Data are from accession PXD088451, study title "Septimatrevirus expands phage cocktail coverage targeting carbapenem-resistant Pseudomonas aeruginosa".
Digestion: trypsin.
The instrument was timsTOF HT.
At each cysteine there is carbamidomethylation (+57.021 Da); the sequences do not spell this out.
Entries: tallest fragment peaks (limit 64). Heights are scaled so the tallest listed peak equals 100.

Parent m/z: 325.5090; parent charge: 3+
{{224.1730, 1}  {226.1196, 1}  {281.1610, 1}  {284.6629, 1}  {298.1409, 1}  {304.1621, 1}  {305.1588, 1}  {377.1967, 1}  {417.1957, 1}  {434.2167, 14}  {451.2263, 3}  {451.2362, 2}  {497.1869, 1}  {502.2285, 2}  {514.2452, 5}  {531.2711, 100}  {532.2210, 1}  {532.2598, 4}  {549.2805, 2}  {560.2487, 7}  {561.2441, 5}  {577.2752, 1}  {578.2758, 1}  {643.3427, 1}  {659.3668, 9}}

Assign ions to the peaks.
y3 = 377.1967 | y4 = 434.2167 | y5 = 531.2711 | y6 = 659.3668 | y4-NH3 = 417.1957 | y5-NH3 = 514.2452 | b3-H2O = 298.1409 | PGA internal = 226.1196

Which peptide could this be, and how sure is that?
SDLKPGAMR (prob. 99%)

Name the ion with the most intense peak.
That peak, m/z 531.2711, is y5: the last 5 residues (PGAMR), charge 1+.